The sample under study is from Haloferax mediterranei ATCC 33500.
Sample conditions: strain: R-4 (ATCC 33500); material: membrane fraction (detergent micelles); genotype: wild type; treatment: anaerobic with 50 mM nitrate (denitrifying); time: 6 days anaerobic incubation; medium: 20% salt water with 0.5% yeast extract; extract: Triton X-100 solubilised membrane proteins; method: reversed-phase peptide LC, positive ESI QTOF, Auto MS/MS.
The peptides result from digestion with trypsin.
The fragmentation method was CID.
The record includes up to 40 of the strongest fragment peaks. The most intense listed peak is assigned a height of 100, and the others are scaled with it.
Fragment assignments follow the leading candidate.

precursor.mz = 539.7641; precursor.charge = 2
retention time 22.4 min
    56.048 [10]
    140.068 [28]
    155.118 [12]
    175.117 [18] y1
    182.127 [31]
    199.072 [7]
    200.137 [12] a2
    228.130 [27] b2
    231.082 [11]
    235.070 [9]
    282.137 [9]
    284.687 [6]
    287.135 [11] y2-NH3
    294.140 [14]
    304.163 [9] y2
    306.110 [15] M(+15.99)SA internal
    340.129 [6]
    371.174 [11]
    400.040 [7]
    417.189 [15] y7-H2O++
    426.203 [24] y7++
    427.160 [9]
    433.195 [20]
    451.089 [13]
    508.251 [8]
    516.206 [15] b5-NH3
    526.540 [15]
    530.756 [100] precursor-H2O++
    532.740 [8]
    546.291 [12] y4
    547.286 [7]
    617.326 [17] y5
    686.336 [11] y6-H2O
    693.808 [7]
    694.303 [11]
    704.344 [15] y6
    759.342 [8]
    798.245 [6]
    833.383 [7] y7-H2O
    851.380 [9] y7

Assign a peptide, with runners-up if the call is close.
- QVM(+15.99)SALEER (confidence 99%)

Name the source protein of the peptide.
DUF7314 domain-containing protein (HFX_0809, I3R2S1), residues 81 to 89.

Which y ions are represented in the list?
y1, y2, y4, y5, y6 and y7.

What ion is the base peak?
The ion precursor-H2O++ gives the peak at m/z 530.756; it corresponds to the whole peptide after loss of water.

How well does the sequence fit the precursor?
theoretical_mz=539.7635; error=+1.1 ppm.